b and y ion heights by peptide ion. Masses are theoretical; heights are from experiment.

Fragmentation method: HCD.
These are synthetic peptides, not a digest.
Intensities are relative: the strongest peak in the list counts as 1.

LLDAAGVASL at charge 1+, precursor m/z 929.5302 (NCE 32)
Mz: 132.102, height: 0.06, id: y_1
Mz: 219.134, height: 0.29, id: y_2
Mz: 227.175, height: 0.28, id: b_2
Mz: 290.171, height: 0.18, id: y_3
Mz: 342.202, height: 1.00, id: b_3
Mz: 413.239, height: 0.55, id: b_4
Mz: 446.261, height: 0.08, id: y_5
Mz: 484.277, height: 0.38, id: b_5
Mz: 517.298, height: 0.11, id: y_6
Mz: 541.298, height: 0.85, id: b_6
Mz: 588.335, height: 0.04, id: y_7
Mz: 640.366, height: 0.63, id: b_7
Mz: 711.404, height: 0.18, id: b_8
Mz: 798.436, height: 0.09, id: b_9
Mz: 816.446, height: 0.04, id: y_9

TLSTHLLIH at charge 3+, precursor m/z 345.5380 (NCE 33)
Mz: 156.077, height: 1.00, id: y_1
Mz: 215.139, height: 0.03, id: b_2
Mz: 269.161, height: 0.15, id: y_2
Mz: 316.698, height: 0.22, id: y_5^2
Mz: 367.221, height: 0.05, id: y_6^2
Mz: 382.245, height: 0.10, id: y_3
Mz: 410.737, height: 0.05, id: y_7^2
Mz: 495.329, height: 0.11, id: y_4
Mz: 632.388, height: 0.04, id: y_5
Mz: 820.468, height: 0.01, id: y_7

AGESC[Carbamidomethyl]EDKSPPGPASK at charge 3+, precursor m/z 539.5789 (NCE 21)
Mz: 129.066, height: 0.16, id: b_2
Mz: 258.108, height: 0.11, id: b_3
Mz: 327.184, height: 1.00, id: y_7^2
Mz: 345.140, height: 0.03, id: b_4
Mz: 370.701, height: 0.06, id: y_8^2
Mz: 434.748, height: 0.04, id: y_9^2
Mz: 482.687, height: 0.34, id: b_9^2
Mz: 492.261, height: 0.13, id: y_10^2
Mz: 531.214, height: 0.28, id: b_10^2
Mz: 556.309, height: 0.79, id: y_6
Mz: 556.783, height: 0.04, id: y_11^2
Mz: 636.798, height: 0.13, id: y_12^2
Mz: 653.362, height: 0.32, id: y_7
Mz: 680.314, height: 0.63, id: y_13^2
Mz: 740.394, height: 0.04, id: y_8
Mz: 744.835, height: 0.50, id: y_14^2
Mz: 773.346, height: 0.62, id: y_15^2
Mz: 877.336, height: 0.06, id: b_8
Mz: 964.368, height: 0.35, id: b_9

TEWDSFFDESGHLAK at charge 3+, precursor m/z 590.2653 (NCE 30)
Mz: 147.113, height: 0.25, id: y_1
Mz: 218.150, height: 0.32, id: y_2
Mz: 231.098, height: 1.00, id: b_2
Mz: 306.677, height: 0.03, id: y_6^2
Mz: 331.234, height: 0.20, id: y_3
Mz: 371.198, height: 0.03, id: y_7^2
Mz: 428.712, height: 0.04, id: y_8^2
Mz: 468.293, height: 0.05, id: y_4
Mz: 502.246, height: 0.21, id: y_9^2
Mz: 525.314, height: 0.23, id: y_5
Mz: 532.204, height: 0.05, id: b_4
Mz: 575.780, height: 0.15, id: y_10^2
Mz: 612.346, height: 0.46, id: y_6
Mz: 619.296, height: 0.26, id: y_11^2
Mz: 676.810, height: 0.35, id: y_12^2
Mz: 741.389, height: 0.50, id: y_7
Mz: 769.849, height: 0.42, id: y_13^2
Mz: 856.416, height: 0.90, id: y_8
Mz: 1003.484, height: 0.78, id: y_9
Mz: 1150.553, height: 0.19, id: y_10
Mz: 1237.585, height: 0.28, id: y_11
Mz: 1352.612, height: 0.15, id: y_12